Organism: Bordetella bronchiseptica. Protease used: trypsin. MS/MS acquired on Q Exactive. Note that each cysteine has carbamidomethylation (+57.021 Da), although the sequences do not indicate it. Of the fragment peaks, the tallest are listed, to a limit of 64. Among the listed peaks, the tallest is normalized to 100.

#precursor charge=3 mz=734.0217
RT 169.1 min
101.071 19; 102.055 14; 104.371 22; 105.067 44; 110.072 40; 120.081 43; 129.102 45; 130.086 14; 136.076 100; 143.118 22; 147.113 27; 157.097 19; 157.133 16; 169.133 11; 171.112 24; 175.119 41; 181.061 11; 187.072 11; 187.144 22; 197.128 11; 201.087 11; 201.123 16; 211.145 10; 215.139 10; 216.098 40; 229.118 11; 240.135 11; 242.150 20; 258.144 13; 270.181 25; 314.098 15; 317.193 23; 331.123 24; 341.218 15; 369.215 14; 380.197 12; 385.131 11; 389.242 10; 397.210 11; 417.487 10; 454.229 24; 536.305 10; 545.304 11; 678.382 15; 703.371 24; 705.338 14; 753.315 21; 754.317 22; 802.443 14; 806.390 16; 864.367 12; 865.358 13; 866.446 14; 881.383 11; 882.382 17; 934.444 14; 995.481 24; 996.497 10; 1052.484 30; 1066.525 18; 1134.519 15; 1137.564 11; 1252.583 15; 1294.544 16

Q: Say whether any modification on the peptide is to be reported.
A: No, nothing to report.

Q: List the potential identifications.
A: {"VGIAIDLSHCAEQTCLDAAR": "99%"}

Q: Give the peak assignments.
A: imm Q at 101.071, imm E at 102.055, imm H at 110.072, a2 at 129.102, b2 at 157.097, y1 at 175.119, internal-GIA at 242.150, b3 at 270.181, y3 at 317.193, b4 at 341.218, internal-SHC at 385.131, y5 at 545.304, y6 at 705.338, y7 at 806.390, y15-NH3(2+) at 865.358, y8 at 934.444, b10 at 1066.525, y10 at 1134.519, b11 at 1137.564, y11 at 1294.544

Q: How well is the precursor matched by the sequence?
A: The calculated m/z is 734.0210, so the error is +0.9 ppm.